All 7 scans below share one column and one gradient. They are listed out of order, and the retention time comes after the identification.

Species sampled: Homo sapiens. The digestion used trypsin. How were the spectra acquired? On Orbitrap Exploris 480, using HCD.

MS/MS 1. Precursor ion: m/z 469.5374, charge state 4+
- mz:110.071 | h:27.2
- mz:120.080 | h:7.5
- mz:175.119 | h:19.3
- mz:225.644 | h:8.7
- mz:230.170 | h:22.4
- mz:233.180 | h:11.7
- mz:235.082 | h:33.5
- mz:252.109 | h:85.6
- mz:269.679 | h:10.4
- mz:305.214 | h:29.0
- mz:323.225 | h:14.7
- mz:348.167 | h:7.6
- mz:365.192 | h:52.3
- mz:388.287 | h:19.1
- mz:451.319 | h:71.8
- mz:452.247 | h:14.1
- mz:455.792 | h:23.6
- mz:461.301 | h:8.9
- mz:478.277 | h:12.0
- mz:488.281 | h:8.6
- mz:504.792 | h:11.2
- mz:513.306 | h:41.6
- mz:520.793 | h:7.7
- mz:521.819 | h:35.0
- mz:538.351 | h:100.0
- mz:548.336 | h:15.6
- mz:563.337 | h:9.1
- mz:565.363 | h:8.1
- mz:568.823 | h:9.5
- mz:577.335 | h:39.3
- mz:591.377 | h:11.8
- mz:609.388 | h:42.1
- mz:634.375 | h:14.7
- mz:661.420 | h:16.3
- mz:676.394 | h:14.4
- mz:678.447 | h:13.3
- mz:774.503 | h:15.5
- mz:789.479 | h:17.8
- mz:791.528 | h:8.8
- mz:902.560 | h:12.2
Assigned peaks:
y1 451.319
y2 538.351
y2^2 269.679
y3 609.388
b2 252.109
b3 365.192
b4 478.277
b5^2 455.792
b6^2 513.306
b7^2 577.335
y3-H2O 591.377
b2-NH3 235.082
b3-NH3 348.167
b6-NH3^2 504.792
b7-NH3^2 568.823
internal K[TMTpro]D 548.336
internal IK[TMTpro]D 661.420
internal K[TMTpro]DQ 676.394
internal IIK[TMTpro]D 774.503
internal IK[TMTpro]DQ 789.479
immonium H 110.071
cleaved tag 305.214
Rank 1: NHIIK[TMTpro]DQLASK[TMTpro] (0.99)
Recorded at 42.5 min

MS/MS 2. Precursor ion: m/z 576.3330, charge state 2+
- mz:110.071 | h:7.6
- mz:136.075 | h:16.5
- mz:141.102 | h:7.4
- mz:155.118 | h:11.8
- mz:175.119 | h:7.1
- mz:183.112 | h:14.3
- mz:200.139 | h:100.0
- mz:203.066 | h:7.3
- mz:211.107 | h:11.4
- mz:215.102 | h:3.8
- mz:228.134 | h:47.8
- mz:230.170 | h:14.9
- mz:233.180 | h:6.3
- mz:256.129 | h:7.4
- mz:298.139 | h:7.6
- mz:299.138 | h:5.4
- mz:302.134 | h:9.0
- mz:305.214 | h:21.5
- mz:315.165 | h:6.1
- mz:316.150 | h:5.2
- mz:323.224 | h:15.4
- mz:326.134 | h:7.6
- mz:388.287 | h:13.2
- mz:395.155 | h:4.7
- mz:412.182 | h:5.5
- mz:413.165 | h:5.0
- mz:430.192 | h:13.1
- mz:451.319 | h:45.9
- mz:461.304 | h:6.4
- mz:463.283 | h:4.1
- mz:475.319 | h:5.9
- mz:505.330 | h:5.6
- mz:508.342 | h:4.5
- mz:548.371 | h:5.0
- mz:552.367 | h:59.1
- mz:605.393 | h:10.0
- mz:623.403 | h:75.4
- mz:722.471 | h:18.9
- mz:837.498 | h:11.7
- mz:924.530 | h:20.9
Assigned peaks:
y1 451.319
y2 552.367
y3 623.403
y4 722.471
y5 837.498
y6 924.530
b2 228.134
b3 315.165
b4 430.192
y3-H2O 605.393
b2-NH3 211.107
b3-NH3 298.139
b4-H2O 412.182
b4-NH3 413.165
a2 200.139
internal SD 203.066
internal DV 215.102
internal SDV 302.134
internal LSD 316.150
cleaved tag 305.214
Rank 1: NLSDVATK[TMTpro] (0.99)
Recorded at 39.6 min

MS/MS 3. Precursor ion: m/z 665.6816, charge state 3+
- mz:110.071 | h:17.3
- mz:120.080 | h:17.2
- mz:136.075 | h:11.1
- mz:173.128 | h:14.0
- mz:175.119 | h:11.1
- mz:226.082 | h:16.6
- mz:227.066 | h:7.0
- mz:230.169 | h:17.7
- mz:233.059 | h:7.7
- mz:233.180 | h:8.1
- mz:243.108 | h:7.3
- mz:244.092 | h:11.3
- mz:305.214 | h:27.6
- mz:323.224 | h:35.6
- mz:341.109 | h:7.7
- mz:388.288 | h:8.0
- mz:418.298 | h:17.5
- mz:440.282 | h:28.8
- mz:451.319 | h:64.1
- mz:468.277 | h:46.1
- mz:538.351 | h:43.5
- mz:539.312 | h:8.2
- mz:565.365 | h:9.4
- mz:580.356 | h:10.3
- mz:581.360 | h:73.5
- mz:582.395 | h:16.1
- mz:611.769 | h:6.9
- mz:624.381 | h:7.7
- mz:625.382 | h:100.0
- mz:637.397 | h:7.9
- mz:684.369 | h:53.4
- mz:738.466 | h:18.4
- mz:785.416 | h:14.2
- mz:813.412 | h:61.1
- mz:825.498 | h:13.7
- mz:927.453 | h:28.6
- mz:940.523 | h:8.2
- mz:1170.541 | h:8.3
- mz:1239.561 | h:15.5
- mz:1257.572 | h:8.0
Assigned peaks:
y1 451.319
y2 538.351
y3 625.382
y4 738.466
y5 825.498
y6 940.523
b1 468.277
b2 581.360
b3 684.369
b4 813.412
b5 927.453
b7 1170.541
b8 1257.572
b8-H2O 1239.561
a1 440.282
a4 785.416
internal EN-H2O 226.082
internal CE 233.059
internal NQ 243.108
internal EN 244.092
immonium Y 136.075
cleaved tag 305.214
Rank 1: [TMTpro]-YICENQDSISSK[TMTpro] (0.99)
Recorded at 77.3 min

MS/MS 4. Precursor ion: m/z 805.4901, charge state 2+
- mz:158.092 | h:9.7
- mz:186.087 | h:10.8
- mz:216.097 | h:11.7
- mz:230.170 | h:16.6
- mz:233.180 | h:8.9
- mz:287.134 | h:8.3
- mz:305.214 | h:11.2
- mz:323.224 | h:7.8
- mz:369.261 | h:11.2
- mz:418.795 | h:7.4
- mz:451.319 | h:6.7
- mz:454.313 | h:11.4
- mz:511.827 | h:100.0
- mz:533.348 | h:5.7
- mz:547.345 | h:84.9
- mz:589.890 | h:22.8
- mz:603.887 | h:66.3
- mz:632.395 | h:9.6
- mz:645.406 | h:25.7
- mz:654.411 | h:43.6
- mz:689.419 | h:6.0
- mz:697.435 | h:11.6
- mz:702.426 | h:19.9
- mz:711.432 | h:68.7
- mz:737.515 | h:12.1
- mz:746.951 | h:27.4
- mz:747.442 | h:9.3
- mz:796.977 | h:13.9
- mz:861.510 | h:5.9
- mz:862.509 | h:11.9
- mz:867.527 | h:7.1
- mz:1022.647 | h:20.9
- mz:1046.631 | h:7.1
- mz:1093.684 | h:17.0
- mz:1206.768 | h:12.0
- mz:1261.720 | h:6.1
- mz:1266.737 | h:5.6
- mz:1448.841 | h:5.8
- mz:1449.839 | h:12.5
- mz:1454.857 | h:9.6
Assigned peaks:
b1 737.515
b4 1022.647
b5 1093.684
b5^2 547.345
b6 1206.768
b6^2 603.887
b7^2 654.411
b8^2 711.432
b9^2 746.951
b7-H2O^2 645.406
b8-H2O^2 702.426
precursor-NH3^2 796.977
internal NA-CO 158.092
internal NA 186.087
internal TN 216.097
internal TNA 287.134
cleaved tag 305.214
Rank 1: [TMTpro]-K[TMTpro]VADALTNAV (0.99)
Recorded at 75.9 min

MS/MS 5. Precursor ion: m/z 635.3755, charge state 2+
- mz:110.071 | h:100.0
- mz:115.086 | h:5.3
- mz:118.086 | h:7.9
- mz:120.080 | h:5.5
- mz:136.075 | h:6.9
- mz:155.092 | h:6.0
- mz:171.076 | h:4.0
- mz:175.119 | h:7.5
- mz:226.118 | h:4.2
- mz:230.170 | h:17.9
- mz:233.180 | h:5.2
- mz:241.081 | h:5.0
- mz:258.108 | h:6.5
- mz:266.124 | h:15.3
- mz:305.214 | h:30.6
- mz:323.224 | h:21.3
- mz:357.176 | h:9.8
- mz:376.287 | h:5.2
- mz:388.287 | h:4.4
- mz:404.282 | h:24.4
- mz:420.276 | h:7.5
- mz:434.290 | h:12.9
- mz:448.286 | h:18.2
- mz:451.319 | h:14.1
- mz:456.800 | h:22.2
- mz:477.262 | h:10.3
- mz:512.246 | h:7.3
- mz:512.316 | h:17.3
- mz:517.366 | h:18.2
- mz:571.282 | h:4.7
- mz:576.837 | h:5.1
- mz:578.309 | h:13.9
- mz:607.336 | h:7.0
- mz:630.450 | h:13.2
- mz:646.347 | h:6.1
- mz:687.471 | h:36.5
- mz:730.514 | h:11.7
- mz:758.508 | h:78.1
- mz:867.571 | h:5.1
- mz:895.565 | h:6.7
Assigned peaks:
y1 118.086
y4 512.246
b1 404.282
b2 517.366
b3 630.450
b4 687.471
b5 758.508
b6 895.565
b6^2 448.286
b7^2 512.316
b8^2 576.837
y3-H2O 357.176
a1 376.287
a5 730.514
a6 867.571
internal QE 258.108
internal HQ 266.124
immonium H 110.071
cleaved tag 305.214
Rank 1: [TMTpro]-VILGAHQEV (0.99)
Recorded at 64.0 min

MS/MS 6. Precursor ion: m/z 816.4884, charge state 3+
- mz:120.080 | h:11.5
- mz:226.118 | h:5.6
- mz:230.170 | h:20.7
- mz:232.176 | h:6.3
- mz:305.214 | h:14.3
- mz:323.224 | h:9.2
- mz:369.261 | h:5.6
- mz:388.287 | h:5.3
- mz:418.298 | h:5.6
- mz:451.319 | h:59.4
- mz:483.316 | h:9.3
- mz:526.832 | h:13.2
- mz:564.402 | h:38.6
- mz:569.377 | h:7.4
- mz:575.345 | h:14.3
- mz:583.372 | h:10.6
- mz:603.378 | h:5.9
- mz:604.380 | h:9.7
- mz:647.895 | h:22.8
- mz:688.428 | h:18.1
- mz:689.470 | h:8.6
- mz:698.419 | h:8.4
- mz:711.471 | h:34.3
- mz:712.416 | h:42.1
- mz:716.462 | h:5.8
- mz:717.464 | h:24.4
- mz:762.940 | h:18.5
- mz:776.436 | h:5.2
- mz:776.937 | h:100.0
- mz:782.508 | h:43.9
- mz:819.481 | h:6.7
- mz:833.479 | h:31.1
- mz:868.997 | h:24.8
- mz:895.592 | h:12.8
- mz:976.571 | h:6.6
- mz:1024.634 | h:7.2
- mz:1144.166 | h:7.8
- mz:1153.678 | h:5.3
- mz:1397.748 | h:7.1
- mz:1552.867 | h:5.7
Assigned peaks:
y1 451.319
y2 564.402
y3 711.471
y4 782.508
y5 895.592
y6 1024.634
y7 1153.678
b1^2 369.261
b3^2 483.316
b4^2 526.832
b5^2 583.372
b6^2 647.895
b7^2 712.416
b8 1552.867
b8^2 776.937
b9^2 833.479
b10^2 868.997
immonium F 120.080
cleaved tag 305.214
Rank 1: [TMTpro]-K[TMTpro]VESLQ[Deamidated]EEIAFLK[TMTpro] (0.99)
Recorded at 96.6 min

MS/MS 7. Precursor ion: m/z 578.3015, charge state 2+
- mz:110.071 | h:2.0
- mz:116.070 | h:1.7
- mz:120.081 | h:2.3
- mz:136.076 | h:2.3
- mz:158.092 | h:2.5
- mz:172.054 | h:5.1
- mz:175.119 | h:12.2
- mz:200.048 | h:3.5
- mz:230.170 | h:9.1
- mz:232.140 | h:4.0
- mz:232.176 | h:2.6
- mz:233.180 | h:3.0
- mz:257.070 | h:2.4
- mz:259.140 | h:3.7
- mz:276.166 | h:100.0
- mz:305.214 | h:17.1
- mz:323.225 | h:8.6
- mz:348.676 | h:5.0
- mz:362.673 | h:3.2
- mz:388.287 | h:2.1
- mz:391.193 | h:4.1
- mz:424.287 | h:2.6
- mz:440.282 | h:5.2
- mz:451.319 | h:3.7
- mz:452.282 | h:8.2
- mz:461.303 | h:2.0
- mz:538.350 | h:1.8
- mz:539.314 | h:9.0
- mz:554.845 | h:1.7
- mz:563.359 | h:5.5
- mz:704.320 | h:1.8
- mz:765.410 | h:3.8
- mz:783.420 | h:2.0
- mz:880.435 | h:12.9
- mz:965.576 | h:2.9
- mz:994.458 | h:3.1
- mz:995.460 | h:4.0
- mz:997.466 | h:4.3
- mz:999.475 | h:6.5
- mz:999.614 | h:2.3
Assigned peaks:
y1 175.119
y2 276.166
y3 391.193
y6 704.320
b1 452.282
b2 539.314
b4 765.410
b5 880.435
y1-NH3 158.092
y2-NH3 259.140
a1 424.287
immonium F 120.081
cleaved tag 305.214
Rank 1: [TMTpro]-FSPEN[Deamidated]TR (0.99)
Recorded at 39.5 min